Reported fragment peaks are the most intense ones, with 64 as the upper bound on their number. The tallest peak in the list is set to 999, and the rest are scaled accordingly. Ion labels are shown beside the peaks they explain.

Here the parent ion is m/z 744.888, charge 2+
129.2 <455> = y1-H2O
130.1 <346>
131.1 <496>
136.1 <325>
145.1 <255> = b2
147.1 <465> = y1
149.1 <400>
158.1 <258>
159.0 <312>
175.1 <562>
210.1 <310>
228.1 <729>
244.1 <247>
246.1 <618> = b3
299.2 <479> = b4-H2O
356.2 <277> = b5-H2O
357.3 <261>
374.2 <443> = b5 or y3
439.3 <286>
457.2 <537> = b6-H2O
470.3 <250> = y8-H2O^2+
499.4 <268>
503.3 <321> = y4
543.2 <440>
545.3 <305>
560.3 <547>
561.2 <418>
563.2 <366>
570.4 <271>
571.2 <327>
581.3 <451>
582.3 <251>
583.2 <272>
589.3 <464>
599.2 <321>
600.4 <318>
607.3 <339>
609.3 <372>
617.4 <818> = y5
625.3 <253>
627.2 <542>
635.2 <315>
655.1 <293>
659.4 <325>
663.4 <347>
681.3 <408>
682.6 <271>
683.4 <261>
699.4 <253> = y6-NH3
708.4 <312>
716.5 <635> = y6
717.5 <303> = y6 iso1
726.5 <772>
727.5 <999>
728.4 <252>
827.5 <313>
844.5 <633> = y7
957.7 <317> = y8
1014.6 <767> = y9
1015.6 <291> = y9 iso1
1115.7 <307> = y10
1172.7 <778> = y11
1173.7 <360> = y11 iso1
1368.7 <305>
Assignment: SGTAGTGLQVNENIK, 0.99
Modifications: none
Calculated mass: 1487.7580 Da
Share of listed intensity explained: 37%
Cleavages seen: 11 of 14
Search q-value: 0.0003
From protein: Probable eukaryotic initiation factor 4A (Tb11.01.0610, Q384E1)
Position in protein: 324-338
Species: Trypanosoma brucei
Order not fixed by the main ion series: S1-G2, E12-I14

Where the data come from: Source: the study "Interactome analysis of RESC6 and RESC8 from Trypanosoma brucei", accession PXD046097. The sample was obtained from Trypanosoma brucei. Sample conditions: strain: procyclic form 29-13; material: mitochondrial extract; extract: streptavidin pulldown of biotinylated proteins; genotype: RESC8-TurboID, RESC14 RNAi. Digested with trypsin. Fragmentation: HCD; instrument: Orbitrap Fusion Lumos. Low-resolution MS/MS; allow 0.5 m/z on fragment masses.